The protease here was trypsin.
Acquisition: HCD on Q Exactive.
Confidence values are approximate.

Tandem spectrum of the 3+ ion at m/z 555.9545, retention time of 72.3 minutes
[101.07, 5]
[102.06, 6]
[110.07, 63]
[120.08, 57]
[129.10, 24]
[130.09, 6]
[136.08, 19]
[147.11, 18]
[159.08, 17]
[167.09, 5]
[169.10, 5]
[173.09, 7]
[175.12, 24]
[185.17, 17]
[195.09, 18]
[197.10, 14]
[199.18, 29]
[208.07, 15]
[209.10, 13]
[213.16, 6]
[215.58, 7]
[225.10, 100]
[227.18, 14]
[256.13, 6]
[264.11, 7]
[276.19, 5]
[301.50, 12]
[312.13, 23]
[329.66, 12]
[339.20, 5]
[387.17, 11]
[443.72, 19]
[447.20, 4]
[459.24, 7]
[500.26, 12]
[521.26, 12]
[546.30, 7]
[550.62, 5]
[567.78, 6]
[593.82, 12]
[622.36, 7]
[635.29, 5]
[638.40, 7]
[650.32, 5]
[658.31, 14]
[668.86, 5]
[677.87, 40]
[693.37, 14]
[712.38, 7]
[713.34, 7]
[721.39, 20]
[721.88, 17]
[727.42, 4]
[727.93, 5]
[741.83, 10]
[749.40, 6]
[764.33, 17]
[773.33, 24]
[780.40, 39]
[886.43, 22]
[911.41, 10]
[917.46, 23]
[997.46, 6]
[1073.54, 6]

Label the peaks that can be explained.
Q immonium (101.07), H immonium (110.07), F immonium (120.08), internal PA (169.10), y1 (175.12), a2 (197.10), b2 (225.10), internal SPA (256.13), b3 (312.13), internal PALG (339.20), y8++ (459.24), y9-NH3++ (500.26), y5 (546.30), y11++ (593.82), b7 (650.32), y13-H2O++ (668.86), y13++ (677.87), y6 (693.37), y14-H2O++ (712.38), y14++ (721.39), b8 (749.40), y7 (780.40), y8 (917.46), y10 (1073.54)

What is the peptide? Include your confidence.
SHSPALGVHSFSGVQR, confident, 99%

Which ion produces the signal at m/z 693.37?
Peak at m/z 693.37, assigned y6: the last 6 residues (FSGVQR), charge 1+.